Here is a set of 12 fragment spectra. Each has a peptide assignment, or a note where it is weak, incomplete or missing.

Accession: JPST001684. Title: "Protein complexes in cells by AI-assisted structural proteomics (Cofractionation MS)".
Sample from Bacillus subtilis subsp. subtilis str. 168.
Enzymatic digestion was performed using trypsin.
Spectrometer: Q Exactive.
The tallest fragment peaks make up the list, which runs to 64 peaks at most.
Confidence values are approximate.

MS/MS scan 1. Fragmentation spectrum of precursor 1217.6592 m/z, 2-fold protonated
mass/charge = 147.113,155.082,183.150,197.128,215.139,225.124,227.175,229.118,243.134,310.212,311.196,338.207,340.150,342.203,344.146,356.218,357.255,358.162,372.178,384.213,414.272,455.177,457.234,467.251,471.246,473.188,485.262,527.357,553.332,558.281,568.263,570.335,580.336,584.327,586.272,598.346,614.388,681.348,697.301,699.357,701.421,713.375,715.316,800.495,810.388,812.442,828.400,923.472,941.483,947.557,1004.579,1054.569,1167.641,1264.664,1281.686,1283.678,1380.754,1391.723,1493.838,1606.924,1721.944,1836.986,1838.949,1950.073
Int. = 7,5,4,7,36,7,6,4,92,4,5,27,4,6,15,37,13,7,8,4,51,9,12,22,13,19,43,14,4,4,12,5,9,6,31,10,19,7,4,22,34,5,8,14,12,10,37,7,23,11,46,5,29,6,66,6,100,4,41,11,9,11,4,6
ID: EILEIDDLIVNYGFVSSLGPIK (high, 99%)
Fragment assignments: 147.113 (y1); 357.255 (y3); 414.272 (y4); 527.357 (y5); 614.388 (y6); 701.421 (y7); 800.495 (y8); 947.557 (y9); 1004.579 (y10); 1167.641 (y11); 584.327 (y11++); 1281.686 (y12); 1380.754 (y13); 1493.838 (y14); 1606.924 (y15); 1721.944 (y16); 1836.986 (y17); 1950.073 (y18); 243.134 (b2); 356.218 (b3); 485.262 (b4); 598.346 (b5); 713.375 (b6); 828.400 (b7); 941.483 (b8); 1054.569 (b9); 1264.664 (y12-NH3); 225.124 (b2-H2O); 338.207 (b3-H2O); 467.251 (b4-H2O); 580.336 (b5-H2O); 810.388 (b7-H2O); 923.472 (b8-H2O); 215.139 (a2); 155.082 (int. GP); 227.175 (int. IL); 229.118 (int. ID); 340.150 (int. EID-H2O); 342.203 (int. DLI); 344.146 (int. IDD); 358.162 (int. EID); 457.234 (int. IDDL); 471.246 (int. LEID); 473.188 (int. EIDD)

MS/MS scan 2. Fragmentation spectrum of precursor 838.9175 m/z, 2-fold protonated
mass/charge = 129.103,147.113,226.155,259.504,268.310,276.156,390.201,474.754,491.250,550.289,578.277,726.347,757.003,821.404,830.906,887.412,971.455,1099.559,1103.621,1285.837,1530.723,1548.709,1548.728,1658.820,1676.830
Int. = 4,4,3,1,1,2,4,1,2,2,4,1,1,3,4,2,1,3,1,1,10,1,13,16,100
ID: KPGMSRDDLVSTNEK (high, 99%)
Fragment assignments: 147.113 (y1); 276.156 (y2); 390.201 (y3); 491.250 (y4); 578.277 (y5); 726.347 (y13++); 1548.728 (y14); 226.155 (b2); 887.412 (b8); 1099.559 (b10); 550.289 (b10++); 1530.723 (b14); 129.103 (y1-H2O); 1676.830 (precursor)

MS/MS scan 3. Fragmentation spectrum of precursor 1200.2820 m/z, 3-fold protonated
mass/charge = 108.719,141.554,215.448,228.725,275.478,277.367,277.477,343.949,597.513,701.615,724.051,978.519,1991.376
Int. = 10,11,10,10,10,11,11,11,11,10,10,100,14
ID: GKLEFLSQDDYVQLVC[+71.0371]DQLEIIPPEMIVHR (low, 60%)
Fragment assignments: 978.519 (y8)

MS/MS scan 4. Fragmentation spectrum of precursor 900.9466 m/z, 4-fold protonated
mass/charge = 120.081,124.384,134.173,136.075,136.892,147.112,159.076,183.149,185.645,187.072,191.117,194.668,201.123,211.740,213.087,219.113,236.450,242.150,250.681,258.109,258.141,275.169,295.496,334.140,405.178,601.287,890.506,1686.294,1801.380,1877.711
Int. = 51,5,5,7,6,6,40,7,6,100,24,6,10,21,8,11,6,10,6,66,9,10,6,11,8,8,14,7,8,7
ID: DAAFADIFTAVQQHAVEAERYDYVPLYEIQK (low, 60%)
Fragment assignments: 147.112 (y1); 275.169 (y2); 890.506 (y7); 187.072 (b2); 258.109 (b3); 405.178 (b4); 258.141 (y2-NH3); 159.076 (a2); 191.117 (int. AF-CO); 219.113 (int. AF); 242.150 (int. IQ); 334.140 (int. FAD); 120.081 (imm(F)); 136.075 (imm(Y))

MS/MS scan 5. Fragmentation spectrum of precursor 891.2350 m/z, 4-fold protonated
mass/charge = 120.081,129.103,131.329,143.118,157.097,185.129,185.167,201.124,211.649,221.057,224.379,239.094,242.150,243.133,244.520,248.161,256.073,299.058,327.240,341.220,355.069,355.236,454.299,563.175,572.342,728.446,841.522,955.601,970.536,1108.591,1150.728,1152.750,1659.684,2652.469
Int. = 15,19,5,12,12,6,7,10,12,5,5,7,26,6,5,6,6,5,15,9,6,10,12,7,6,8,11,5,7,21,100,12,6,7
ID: IAGIVDGGPTGIGVESTVLSC[+71.0371]ADDIPVLLRPGGITK (fairly high, 90%)
Fragment assignments: 248.161 (y2); 572.342 (y6); 728.446 (y7); 841.522 (y8); 1150.728 (y11); 185.129 (b2); 242.150 (b3); 355.236 (b4); 454.299 (b5); 1108.591 (b13); 129.103 (y1-H2O); 201.124 (y4-NH3++); 327.240 (a4); 157.097 (int. GV); 341.220 (int. AGIV)

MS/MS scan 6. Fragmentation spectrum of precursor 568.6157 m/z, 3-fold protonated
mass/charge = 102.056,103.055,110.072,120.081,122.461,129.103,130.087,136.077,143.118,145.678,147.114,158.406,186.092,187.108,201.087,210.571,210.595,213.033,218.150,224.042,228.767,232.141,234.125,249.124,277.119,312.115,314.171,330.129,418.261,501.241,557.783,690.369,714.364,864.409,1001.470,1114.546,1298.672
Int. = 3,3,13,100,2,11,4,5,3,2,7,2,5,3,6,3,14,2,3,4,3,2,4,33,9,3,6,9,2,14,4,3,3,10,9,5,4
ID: FEEAIIHC[+71.0371]IEETAK (fairly high, 90%)
Fragment assignments: 147.114 (y1); 218.150 (y2); 690.369 (y6); 864.409 (y7); 1001.470 (y8); 501.241 (y8++); 1114.546 (y9); 557.783 (y9++); 1298.672 (y11); 714.364 (y12++); 277.119 (b2); 129.103 (y1-H2O); 130.087 (y1-NH3); 249.124 (a2); 201.087 (int. EA); 312.115 (int. HC[+71.0371]); 314.171 (int. EAI); 330.129 (int. EEA); 102.056 (imm(E)); 110.072 (imm(H)); 120.081 (imm(F))

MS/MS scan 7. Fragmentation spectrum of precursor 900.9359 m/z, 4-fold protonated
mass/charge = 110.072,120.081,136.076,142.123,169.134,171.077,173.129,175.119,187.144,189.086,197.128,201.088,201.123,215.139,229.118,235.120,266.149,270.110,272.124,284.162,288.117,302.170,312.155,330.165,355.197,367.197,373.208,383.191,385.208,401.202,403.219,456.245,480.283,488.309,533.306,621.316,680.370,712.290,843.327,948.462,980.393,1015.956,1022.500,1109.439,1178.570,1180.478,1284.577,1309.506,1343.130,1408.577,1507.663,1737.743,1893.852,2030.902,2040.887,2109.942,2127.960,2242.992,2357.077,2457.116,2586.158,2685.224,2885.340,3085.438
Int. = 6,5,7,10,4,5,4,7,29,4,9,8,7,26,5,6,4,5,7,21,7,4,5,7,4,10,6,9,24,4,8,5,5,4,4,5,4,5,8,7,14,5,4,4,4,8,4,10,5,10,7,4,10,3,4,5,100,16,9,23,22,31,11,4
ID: ITSTIAESIVETLDPHGVMVVVEAEHMC[+71.0371]MTMR (fairly high, 90%)
Fragment assignments: 175.119 (y1); 712.290 (y5); 843.327 (y6); 980.393 (y7); 1109.439 (y8); 1180.478 (y9); 1309.506 (y10); 1408.577 (y11); 1507.663 (y12); 1737.743 (y14); 1893.852 (y16); 2030.902 (y17); 1015.956 (y17++); 2127.960 (y18); 2242.992 (y19); 2457.116 (y21); 2586.158 (y22); 2685.224 (y23); 1343.130 (y23++); 2885.340 (y25); 3085.438 (y27); 215.139 (b2); 302.170 (b3); 403.219 (b4); 2109.942 (y18-H2O); 1284.577 (y22-H2O++); 197.128 (b2-H2O); 284.162 (b3-H2O); 385.208 (b4-H2O); 187.144 (a2); 171.077 (int. TS-H2O); 173.129 (int. SI-CO); 189.086 (int. TS); 201.088 (int. AE); 201.123 (int. SI); 229.118 (int. VE); 235.120 (int. PH); 270.110 (int. AES-H2O); 288.117 (int. AES); 312.155 (int. ESI-H2O); 330.165 (int. ESI); 373.208 (int. STIA); 401.202 (int. IAES); 621.316 (int. PHGVMV); 110.072 (imm(H))

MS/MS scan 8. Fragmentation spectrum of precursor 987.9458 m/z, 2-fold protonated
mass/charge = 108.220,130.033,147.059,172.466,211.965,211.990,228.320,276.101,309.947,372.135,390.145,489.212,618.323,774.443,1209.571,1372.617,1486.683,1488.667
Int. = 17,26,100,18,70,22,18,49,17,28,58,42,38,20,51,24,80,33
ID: C[+71.0371]TNVNYSDEFINSLER (fairly high, 90%)
Fragment assignments: 618.323 (y5); 1209.571 (y10); 1372.617 (y11); 1486.683 (y12); 276.101 (b2); 390.145 (b3); 489.212 (b4); 372.135 (b3-H2O); 147.059 (a1)

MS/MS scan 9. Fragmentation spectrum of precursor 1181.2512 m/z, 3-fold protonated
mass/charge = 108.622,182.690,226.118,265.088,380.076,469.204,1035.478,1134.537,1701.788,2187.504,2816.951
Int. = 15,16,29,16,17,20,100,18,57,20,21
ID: AVVQIHHGGIEC[+71.0371]PSELVPQQDVVGPSDVFDNGK (low, 60%)
Fragment assignments: 1035.478 (y10); 1134.537 (y11); 1701.788 (y16); 226.118 (int. PQ); 469.204 (int. PQQD)

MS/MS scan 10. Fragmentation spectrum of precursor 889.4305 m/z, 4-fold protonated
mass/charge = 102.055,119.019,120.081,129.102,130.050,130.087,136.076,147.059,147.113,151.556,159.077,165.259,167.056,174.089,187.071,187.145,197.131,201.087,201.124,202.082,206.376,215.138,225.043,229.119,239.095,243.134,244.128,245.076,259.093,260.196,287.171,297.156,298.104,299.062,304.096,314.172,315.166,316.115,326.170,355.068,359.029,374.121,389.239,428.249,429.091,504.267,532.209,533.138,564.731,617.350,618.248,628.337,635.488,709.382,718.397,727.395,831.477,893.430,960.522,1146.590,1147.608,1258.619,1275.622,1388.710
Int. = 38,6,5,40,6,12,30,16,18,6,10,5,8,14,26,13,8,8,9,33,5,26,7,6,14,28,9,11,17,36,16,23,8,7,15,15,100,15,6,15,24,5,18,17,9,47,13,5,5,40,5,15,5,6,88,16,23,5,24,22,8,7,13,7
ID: NSLIEAVC[+71.0371]ELDEELMDKYLEGEEITIDELK (fairly high, 90%)
Fragment assignments: 147.113 (y1); 260.196 (y2); 389.239 (y3); 504.267 (y4); 617.350 (y5); 718.397 (y6); 831.477 (y7); 960.522 (y8); 1146.590 (y10); 1275.622 (y11); 1388.710 (y12); 202.082 (b2); 315.166 (b3); 428.249 (b4); 628.337 (b6); 727.395 (b7); 129.102 (y1-H2O); 130.087 (y1-NH3); 297.156 (b3-H2O); 709.382 (b7-H2O); 174.089 (a2); 287.171 (a3); 159.077 (int. EG-CO); 187.071 (int. EG); 187.145 (int. IT-CO); 201.087 (int. EA); 201.124 (int. SL); 215.138 (int. IT); 229.119 (int. LD); 243.134 (int. IE); 244.128 (int. DK); 245.076 (int. DE); 259.093 (int. EE); 298.104 (int. EGE-H2O); 304.096 (int. C[+71.0371]E); 314.172 (int. IEA); 316.115 (int. EGE); 374.121 (int. DEE); 532.209 (int. C[+71.0371]ELD); 102.055 (imm(E)); 136.076 (imm(Y))

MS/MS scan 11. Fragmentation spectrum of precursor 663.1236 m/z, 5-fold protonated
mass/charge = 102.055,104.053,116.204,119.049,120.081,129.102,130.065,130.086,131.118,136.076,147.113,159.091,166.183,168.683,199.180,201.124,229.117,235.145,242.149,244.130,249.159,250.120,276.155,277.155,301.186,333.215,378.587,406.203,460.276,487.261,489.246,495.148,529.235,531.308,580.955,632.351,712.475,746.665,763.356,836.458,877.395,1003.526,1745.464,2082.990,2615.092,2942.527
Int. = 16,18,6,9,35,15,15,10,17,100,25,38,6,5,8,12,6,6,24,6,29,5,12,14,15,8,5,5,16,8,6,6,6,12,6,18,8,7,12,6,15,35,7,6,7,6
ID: QRFEAMNWEVLYVEDGNNIEELTAAIEK (fairly high, 90%)
Fragment assignments: 147.113 (y1); 276.155 (y2); 460.276 (y4); 531.308 (y5); 632.351 (y6); 1003.526 (y9); 763.356 (b6); 877.395 (b7); 129.102 (y1-H2O); 130.086 (y1-NH3); 201.124 (int. EV-CO); 229.117 (int. EV); 244.130 (int. TAA); 249.159 (int. LY-CO); 277.155 (int. LY); 102.055 (imm(E)); 104.053 (imm(M)); 120.081 (imm(F)); 136.076 (imm(Y)); 159.091 (imm(W))

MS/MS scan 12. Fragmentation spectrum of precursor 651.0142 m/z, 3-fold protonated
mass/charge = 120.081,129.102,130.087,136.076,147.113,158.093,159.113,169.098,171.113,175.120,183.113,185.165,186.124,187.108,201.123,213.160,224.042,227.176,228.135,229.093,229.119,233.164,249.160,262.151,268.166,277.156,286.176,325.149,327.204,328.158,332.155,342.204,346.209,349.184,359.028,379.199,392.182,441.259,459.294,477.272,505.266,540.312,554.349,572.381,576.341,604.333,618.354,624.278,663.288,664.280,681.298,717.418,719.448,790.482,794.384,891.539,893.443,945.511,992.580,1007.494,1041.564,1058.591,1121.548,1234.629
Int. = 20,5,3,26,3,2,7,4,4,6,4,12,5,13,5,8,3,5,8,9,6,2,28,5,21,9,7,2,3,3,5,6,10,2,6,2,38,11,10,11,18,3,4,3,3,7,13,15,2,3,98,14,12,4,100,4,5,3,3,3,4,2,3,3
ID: IYDLIVLNNVLGGSMSSR (high, 99%)
Fragment assignments: 175.120 (y1); 262.151 (y2); 349.184 (y3); 624.278 (y6); 681.298 (y7); 794.384 (y8); 893.443 (y9); 1007.494 (y10); 1121.548 (y11); 1234.629 (y12); 277.156 (b2); 392.182 (b3); 505.266 (b4); 618.354 (b5); 717.418 (b6); 1058.591 (b9); 158.093 (y1-NH3); 332.155 (y3-NH3); 663.288 (y7-H2O); 664.280 (y7-NH3); 1041.564 (b9-NH3); 249.160 (a2); 477.272 (a4); 171.113 (int. LG); 185.165 (int. IV-CO); 201.123 (int. DL-CO); 213.160 (int. IV); 227.176 (int. LI); 228.135 (int. LN); 229.093 (int. NN); 229.119 (int. DL); 327.204 (int. VLN); 342.204 (int. DLI); 136.076 (imm(Y))